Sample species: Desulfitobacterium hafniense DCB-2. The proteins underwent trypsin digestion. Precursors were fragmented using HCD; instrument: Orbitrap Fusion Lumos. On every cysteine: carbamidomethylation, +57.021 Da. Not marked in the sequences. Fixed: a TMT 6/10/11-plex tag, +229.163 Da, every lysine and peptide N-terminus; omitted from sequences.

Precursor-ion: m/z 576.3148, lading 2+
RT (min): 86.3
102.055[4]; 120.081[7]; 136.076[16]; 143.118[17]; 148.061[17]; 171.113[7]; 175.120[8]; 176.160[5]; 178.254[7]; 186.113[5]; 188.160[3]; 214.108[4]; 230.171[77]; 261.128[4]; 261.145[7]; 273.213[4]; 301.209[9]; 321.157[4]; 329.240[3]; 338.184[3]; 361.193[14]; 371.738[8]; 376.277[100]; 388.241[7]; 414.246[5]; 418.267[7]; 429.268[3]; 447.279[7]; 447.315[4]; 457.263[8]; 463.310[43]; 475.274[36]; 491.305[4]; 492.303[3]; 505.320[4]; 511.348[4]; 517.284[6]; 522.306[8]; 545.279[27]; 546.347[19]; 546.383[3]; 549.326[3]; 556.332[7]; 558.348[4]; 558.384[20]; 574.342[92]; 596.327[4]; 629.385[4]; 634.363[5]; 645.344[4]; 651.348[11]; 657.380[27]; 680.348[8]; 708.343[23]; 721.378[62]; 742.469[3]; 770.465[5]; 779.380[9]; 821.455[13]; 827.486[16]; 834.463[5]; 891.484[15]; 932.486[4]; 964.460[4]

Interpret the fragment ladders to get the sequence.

The precursor appears at m/z 576.3148 with charge 2+; its neutral mass is 1150.615 Da.

Reading from the N-terminal end, the b series starts at a proton (1.007):
b1 301.209: +300.202 = A with the terminal +229.16
b2 388.241: +87.032 = S
b3 475.274: +87.033 = S
b4 574.342: +99.068 = V
b5 721.378: +147.036 = M(+15.99)
b6 834.463: +113.085 = L/I
b7 891.484: +57.021 = G
From the last b ion to the whole peptide (MH+ - H2O): 242.13 = a gap (could be E + L/I, in either order)

The steps fix ASSVM[+15.9949]LG[242.13], where a mass stands for residues that they leave open. Each L may be isoleucine.

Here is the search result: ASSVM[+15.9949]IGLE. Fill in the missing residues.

LE accounts for the 242.13 gap (calc. 242.127).
The peptide's calculated mass is 1150.611 Da.

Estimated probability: 99%
Fragment matches:
mz,ion
102.06,imm(E)
148.06,y1
230.17,intact tag
261.15,y2
273.21,a1
301.21,b1
388.24,b2
447.28,a3
457.26,b3-H2O
475.27,b3
546.35,a4
556.33,b4-H2O
574.34,b4
657.38,b5-CH4SO
721.38,b5
770.47,b6-CH4SO
827.49,b7-CH4SO
834.46,b6
891.48,b7